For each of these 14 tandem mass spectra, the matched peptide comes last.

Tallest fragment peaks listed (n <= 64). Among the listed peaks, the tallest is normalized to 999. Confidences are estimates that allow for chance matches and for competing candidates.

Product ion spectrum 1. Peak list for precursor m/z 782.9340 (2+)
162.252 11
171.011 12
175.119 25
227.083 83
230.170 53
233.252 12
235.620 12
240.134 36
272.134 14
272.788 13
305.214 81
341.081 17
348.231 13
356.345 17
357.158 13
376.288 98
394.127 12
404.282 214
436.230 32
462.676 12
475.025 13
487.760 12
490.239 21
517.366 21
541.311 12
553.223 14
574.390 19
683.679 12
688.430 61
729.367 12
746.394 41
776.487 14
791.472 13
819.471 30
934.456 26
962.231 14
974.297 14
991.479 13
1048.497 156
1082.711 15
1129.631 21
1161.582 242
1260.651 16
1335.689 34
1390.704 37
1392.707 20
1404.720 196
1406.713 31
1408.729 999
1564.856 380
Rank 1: (+304.21)-VIGGGMPAAAFGGR, 99%
PTMs: a TMTpro tag on the N-terminus
Bond coverage: 8 of 13
Annotation: {"y1": 175.119, "int. PAA": 240.134, "y3-NH3": 272.134, "intact tag": 305.214, "int. GMPA": 357.158, "a1": 376.288, "b1": 404.282, "y4": 436.230, "y5-NH3": 490.239, "b2": 517.366, "b3": 574.390, "b5": 688.430, "y8-NH3": 729.367, "y8": 746.394, "a6": 791.472, "b6": 819.471, "y10": 934.456, "y11": 991.479, "y12": 1048.497, "b10": 1129.631, "y13": 1161.582, "precursor": 1564.856}

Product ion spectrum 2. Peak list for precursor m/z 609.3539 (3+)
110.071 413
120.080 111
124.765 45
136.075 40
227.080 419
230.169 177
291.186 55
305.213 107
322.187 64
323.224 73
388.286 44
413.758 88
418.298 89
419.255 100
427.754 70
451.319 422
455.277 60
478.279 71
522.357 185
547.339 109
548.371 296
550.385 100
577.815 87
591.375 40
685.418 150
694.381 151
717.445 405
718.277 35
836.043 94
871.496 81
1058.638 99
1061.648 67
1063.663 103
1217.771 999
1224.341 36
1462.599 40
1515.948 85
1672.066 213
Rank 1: (+304.21)-LEIGHTWYAK(+304.21), 99%
PTMs: a TMTpro tag on the N-terminus and a TMTpro tag on K10
Bond coverage: 8 of 9
Annotation: {"immonium H": 110.071, "immonium Y": 136.075, "intact tag": 305.213, "b1": 418.298, "b5^2+": 427.754, "y1": 451.319, "b6^2+": 478.279, "y2": 522.357, "b2": 547.339, "y3": 685.418, "b4": 717.445, "y4": 871.496}

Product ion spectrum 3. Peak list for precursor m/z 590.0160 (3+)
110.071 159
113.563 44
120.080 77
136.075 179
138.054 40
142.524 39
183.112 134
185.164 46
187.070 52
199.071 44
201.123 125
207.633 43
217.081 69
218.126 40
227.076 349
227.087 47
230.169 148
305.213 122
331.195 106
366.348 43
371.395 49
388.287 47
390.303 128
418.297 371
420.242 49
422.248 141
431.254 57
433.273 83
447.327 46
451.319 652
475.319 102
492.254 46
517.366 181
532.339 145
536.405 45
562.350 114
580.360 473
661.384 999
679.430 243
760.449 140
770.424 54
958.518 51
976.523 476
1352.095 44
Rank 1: (+304.21)-GIGEVTDIVEK(+304.21), 98%
PTMs: a TMTpro tag on the N-terminus and a TMTpro tag on K11
Bond coverage: 8 of 10
Annotation: {"int. VT-H2O": 183.112, "int. GE": 187.070, "int. TD-H2O": 199.071, "int. VT": 201.123, "int. TD": 217.081, "intact tag": 305.213, "a2": 447.327, "y1": 451.319, "b2": 475.319, "b3": 532.339, "y2-H2O": 562.350, "y2": 580.360, "b4": 661.384, "y3": 679.430, "b5": 760.449, "b7-H2O": 958.518, "b7": 976.523}

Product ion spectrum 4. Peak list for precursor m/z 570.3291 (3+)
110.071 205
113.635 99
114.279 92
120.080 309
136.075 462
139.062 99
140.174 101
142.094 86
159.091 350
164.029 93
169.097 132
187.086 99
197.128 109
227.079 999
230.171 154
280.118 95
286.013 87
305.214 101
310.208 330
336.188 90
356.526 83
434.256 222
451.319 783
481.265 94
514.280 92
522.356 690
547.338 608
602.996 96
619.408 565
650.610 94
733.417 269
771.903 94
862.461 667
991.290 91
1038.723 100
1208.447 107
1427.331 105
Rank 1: (+304.21)-ELWEIDPAK(+304.21), 99%
PTMs: a TMTpro tag on the N-terminus and a TMTpro tag on K9
Bond coverage: 7 of 8
Annotation: {"immonium W": 159.091, "int. PA": 169.097, "intact tag": 305.214, "y3^2+": 310.208, "b1": 434.256, "y1": 451.319, "y2": 522.356, "b2": 547.338, "y3": 619.408, "b3": 733.417, "b4": 862.461}

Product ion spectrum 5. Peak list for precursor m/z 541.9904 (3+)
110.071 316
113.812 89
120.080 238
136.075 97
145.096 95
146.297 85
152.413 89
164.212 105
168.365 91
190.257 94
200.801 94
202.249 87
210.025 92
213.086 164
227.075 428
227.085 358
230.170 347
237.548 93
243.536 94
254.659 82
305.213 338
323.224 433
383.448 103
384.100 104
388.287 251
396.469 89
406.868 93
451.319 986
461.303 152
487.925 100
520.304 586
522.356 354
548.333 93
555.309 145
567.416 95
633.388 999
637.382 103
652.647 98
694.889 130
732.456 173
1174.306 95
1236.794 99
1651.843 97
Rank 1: (+304.21)-GGTLVTGPDAK(+304.21), 95%
PTMs: a TMTpro tag on the N-terminus and a TMTpro tag on K11
Bond coverage: 6 of 10
Annotation: {"intact tag": 305.213, "y1": 451.319, "b3": 520.304, "y2": 522.356, "b4": 633.388, "y3": 637.382, "b5": 732.456}

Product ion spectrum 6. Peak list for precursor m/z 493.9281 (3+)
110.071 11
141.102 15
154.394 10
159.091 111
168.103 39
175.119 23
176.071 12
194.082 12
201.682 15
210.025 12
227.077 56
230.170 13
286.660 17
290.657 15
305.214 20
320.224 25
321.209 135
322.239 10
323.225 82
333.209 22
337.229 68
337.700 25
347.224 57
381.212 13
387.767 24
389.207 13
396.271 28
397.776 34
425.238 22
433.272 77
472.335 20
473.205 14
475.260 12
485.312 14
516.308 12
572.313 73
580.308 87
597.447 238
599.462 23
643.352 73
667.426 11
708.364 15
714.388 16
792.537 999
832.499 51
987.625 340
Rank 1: (+304.21)-QM(+15.99)WAAPATQR, 98%
PTMs: a TMTpro tag on the N-terminus and oxidation on M2
Bond coverage: 7 of 9
Annotation: {"immonium W": 159.091, "y1": 175.119, "y5^2+": 286.660, "intact tag": 305.214, "b1": 433.272, "y4": 475.260, "b2-CH4SO": 516.308, "y5": 572.313, "b2": 580.308, "y6": 643.352, "y7": 714.388}

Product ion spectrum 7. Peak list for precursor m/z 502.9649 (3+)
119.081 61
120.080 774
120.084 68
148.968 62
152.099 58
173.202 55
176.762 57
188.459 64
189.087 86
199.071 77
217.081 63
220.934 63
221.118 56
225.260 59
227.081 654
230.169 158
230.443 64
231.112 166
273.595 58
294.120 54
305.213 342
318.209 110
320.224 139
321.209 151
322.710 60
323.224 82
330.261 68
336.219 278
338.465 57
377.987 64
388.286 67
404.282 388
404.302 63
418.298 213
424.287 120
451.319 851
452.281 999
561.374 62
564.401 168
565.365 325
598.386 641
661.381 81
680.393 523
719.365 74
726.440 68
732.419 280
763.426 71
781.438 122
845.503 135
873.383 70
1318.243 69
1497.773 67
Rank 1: (+304.21)-FIDTQFK(+304.21), 95%
PTMs: a TMTpro tag on the N-terminus and a TMTpro tag on K7
Bond coverage: 6 of 6
Annotation: {"immonium F": 120.080, "int. DT-CO": 189.087, "int. DT-H2O": 199.071, "int. DT": 217.081, "intact tag": 305.213, "a1": 424.287, "y1": 451.319, "b1": 452.281, "b2": 565.365, "y2": 598.386, "b3": 680.393, "y3": 726.440, "b4-H2O": 763.426, "b4": 781.438}

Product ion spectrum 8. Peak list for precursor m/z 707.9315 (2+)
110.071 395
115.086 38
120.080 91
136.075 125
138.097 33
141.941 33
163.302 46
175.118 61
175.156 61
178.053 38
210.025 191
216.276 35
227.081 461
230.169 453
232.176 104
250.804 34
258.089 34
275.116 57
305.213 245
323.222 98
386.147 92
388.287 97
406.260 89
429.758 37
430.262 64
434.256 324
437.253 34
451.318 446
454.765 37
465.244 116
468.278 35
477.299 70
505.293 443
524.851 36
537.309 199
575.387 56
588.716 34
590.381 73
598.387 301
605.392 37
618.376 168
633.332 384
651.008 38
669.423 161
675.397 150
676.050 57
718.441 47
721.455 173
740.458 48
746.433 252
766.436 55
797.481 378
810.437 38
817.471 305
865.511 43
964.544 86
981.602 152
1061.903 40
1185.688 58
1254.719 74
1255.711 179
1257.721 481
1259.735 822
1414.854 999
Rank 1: (+304.21)-EAIGAAFK(+304.21), 98%
PTMs: a TMTpro tag on the N-terminus and a TMTpro tag on K8
Bond coverage: 7 of 7
Annotation: {"immonium F": 120.080, "intact tag": 305.213, "a1": 406.260, "b1": 434.256, "y1": 451.318, "a2": 477.299, "b2": 505.293, "a3": 590.381, "y2": 598.387, "b3": 618.376, "y3": 669.423, "b4": 675.397, "a5": 718.441, "y4": 740.458, "b5": 746.433, "y5": 797.481, "b6": 817.471, "b7": 964.544, "y7": 981.602, "precursor": 1414.854}

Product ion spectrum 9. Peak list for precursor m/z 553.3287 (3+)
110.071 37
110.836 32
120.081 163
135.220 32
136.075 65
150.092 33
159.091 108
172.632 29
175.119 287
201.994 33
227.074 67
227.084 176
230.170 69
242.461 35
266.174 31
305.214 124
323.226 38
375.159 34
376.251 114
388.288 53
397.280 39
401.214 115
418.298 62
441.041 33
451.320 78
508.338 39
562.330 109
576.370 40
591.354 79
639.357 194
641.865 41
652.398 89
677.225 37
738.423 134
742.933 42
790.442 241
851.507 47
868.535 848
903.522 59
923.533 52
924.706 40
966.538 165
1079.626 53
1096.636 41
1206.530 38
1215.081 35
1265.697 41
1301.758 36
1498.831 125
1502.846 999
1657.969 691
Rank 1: (+304.21)-AWIDLVVRPER, 95%
PTMs: a TMTpro tag on the N-terminus
Bond coverage: 6 of 10
Annotation: {"immonium W": 159.091, "y1": 175.119, "intact tag": 305.214, "b1": 376.251, "y3": 401.214, "b2": 562.330, "y5-NH3": 639.357, "y10^2+": 641.865, "y6-NH3": 738.423, "b4": 790.442, "y7-NH3": 851.507, "y7": 868.535, "b5": 903.522, "y8-NH3": 966.538, "y9-NH3": 1079.626, "y9": 1096.636, "y10-NH3": 1265.697, "precursor": 1657.969}

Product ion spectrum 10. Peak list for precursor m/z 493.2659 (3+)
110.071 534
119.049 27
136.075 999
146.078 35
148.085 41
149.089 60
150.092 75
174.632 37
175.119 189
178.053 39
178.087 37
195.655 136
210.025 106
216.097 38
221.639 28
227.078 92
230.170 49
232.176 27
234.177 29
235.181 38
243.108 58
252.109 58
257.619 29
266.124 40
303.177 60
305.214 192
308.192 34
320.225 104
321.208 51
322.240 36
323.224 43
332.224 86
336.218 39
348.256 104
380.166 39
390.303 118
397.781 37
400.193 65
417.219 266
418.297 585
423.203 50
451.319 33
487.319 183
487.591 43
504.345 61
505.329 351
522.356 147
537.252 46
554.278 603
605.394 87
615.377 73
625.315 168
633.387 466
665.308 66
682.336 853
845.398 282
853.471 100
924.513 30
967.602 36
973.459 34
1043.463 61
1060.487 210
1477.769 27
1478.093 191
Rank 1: (+304.21)-ISQYGAHNQR, 99%
PTMs: a TMTpro tag on the N-terminus
Bond coverage: 9 of 9
Annotation: {"immonium H": 110.071, "immonium Y": 136.075, "y1": 175.119, "int. SQ": 216.097, "int. NQ": 243.108, "int. HN": 252.109, "int. GAH": 266.124, "y2": 303.177, "intact tag": 305.214, "int. HNQ": 380.166, "a1": 390.303, "y3-NH3": 400.193, "y3": 417.219, "b1": 418.297, "y7^2+": 423.203, "b2-H2O": 487.319, "precursor-NH3^3+": 487.591, "b2": 505.329, "y4-NH3": 537.252, "y4": 554.278, "a3": 605.394, "b3-H2O": 615.377, "y5": 625.315, "b3": 633.387, "y6-NH3": 665.308, "y6": 682.336, "y7": 845.398, "b5": 853.471, "b6": 924.513, "y8": 973.459, "y9-NH3": 1043.463, "y9": 1060.487}

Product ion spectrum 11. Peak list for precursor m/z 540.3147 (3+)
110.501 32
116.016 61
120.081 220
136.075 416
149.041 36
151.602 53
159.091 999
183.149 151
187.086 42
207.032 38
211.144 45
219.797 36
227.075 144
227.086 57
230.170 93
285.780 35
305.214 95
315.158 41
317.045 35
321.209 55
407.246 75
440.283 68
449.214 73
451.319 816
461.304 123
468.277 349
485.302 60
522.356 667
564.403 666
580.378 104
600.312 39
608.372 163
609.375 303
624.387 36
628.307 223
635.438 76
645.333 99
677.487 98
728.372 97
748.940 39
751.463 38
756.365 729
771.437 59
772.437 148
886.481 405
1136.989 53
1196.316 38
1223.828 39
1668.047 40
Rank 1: (+304.21)-YC(+57.02)QWLLK(+304.21), 85%
PTMs: a TMTpro tag on the N-terminus, carbamidomethylation on C2 and a TMTpro tag on K7
Bond coverage: 6 of 6
Annotation: {"immonium Y": 136.075, "immonium W": 159.091, "intact tag": 305.214, "a1": 440.283, "y1": 451.319, "b1": 468.277, "y2": 564.403, "a2": 600.312, "b2": 628.307, "y3": 677.487, "a3": 728.372, "b3": 756.365}

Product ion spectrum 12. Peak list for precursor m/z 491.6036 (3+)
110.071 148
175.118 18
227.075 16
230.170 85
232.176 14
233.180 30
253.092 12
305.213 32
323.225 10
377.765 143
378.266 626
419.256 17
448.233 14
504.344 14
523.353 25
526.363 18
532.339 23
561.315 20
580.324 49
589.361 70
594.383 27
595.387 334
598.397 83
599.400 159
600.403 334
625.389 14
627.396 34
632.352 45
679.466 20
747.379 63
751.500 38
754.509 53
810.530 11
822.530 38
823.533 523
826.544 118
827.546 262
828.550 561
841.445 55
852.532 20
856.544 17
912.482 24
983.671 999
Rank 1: (+304.21)-GGLGHDALMAAR, 90%
PTMs: a TMTpro tag on the N-terminus
Bond coverage: 8 of 11
Annotation: {"immonium H": 110.071, "y1": 175.118, "intact tag": 305.213, "b2": 419.256, "y4": 448.233, "a3": 504.344, "b3": 532.339, "y5": 561.315, "b4": 589.361, "y6": 632.352, "y7": 747.379, "b6": 841.445, "b7": 912.482}

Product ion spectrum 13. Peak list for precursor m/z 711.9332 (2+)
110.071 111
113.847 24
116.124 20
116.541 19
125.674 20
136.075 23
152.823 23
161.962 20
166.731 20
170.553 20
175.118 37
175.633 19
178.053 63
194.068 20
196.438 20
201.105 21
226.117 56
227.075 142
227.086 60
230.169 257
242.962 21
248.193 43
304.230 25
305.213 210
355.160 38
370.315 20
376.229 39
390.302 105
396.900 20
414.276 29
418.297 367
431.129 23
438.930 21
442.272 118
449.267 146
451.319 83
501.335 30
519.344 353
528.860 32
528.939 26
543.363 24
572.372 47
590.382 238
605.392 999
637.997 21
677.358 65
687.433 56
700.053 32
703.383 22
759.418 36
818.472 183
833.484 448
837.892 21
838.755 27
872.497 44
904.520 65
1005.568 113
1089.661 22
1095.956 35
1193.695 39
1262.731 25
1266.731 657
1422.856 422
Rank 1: (+304.21)-LTAPMPGK(+304.21), 90%
PTMs: a TMTpro tag on the N-terminus and a TMTpro tag on K8
Bond coverage: 6 of 7
Annotation: {"intact tag": 305.213, "a1": 390.302, "b1": 418.297, "y1": 451.319, "b2-H2O": 501.335, "b2": 519.344, "b3-H2O": 572.372, "b3": 590.382, "y3": 605.392, "b4": 687.433, "b5": 818.472, "y5": 833.484, "y6": 904.520, "y7": 1005.568, "precursor": 1422.856}

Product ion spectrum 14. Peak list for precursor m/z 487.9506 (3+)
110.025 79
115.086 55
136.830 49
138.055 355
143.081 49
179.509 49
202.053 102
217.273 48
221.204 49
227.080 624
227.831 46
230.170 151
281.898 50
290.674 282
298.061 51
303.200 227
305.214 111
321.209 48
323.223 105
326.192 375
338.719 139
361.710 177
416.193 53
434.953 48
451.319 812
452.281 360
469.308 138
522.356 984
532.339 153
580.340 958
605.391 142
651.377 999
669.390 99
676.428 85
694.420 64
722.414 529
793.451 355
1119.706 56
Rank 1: (+304.21)-FQAAAM(+15.99)AK(+304.21), 99%
PTMs: a TMTpro tag on the N-terminus, oxidation on M6 and a TMTpro tag on K8
Bond coverage: 7 of 7
Annotation: {"int. AA-CO": 115.086, "int. AA": 143.081, "intact tag": 305.214, "y1": 451.319, "b1": 452.281, "y2": 522.356, "b2": 580.340, "y3-CH4SO": 605.391, "b3": 651.377, "y3": 669.390, "y4-CH4SO": 676.428, "a4": 694.420, "b4": 722.414, "b5": 793.451}

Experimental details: Protein digestion was performed with trypsin. The instrument was Orbitrap Exploris 480. The software merged each recognised isotope cluster into one peak at charge 1.